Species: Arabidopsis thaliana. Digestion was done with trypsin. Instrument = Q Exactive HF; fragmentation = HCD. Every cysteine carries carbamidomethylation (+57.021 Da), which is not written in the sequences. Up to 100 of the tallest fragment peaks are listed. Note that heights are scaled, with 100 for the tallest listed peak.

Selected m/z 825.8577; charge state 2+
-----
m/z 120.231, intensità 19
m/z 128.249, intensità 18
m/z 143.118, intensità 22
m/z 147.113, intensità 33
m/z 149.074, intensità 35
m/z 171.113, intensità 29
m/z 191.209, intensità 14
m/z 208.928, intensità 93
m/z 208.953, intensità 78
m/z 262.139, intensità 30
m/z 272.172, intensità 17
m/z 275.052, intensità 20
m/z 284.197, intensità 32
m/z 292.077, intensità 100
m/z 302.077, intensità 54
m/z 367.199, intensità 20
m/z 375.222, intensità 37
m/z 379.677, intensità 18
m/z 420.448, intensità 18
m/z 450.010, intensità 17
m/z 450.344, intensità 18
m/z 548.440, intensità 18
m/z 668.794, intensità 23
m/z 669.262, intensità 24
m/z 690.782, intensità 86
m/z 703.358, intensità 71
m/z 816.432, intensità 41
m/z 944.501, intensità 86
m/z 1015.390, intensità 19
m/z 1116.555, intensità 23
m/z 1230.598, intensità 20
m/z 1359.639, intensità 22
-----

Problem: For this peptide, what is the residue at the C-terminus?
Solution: That is lysine (K).

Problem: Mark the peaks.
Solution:
- y1, 147.113
- y2, 262.139
- b2, 292.077
- y3, 375.222
- y7, 703.358
- y8, 816.432
- y10, 944.501
- y12, 1116.555
- y13, 1230.598
- y14, 1359.639

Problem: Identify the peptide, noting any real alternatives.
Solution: MCENGDGALGDGVLDK
Conf.: almost certain

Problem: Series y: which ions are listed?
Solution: y1, y2, y3, y7, y8, y10, y12, y13 and y14.

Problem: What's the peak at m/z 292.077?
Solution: You are looking at b2 at m/z 292.077, which corresponds to the first 2 residues (MC), charge 1+.